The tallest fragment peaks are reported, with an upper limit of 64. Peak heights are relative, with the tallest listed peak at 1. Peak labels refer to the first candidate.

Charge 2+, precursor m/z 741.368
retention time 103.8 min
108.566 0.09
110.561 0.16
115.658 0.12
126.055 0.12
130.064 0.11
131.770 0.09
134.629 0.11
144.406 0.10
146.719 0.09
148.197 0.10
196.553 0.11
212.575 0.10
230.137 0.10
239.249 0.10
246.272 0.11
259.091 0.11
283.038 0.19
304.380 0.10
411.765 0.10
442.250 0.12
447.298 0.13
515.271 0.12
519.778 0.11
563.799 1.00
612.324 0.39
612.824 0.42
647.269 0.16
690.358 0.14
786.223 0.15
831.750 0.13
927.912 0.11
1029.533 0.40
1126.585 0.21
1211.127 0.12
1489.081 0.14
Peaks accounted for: 259.091: b2; 515.271: y9++; 563.799: y10++; 612.324: y11++; 612.824: y11++ isotope; 690.358: y6; 1029.533: y9; 1126.585: y10
Plausible peptides:
#1 EEPPPELAAEMLR | 90%
Modified residues: none | Chemical formula: C64H104N16O22S | Calculated mass: 1480.7232 Da | Taxon: Sparus aurata | Precursor neutral mass: 1480.721 Da | Residues the ladder does not order: P5-L7, A8-R13

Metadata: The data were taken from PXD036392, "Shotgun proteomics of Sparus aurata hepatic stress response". The biological material was derived from Sparus aurata. The proteins underwent trypsin digestion. Measurements were performed with Q Exactive as the instrument.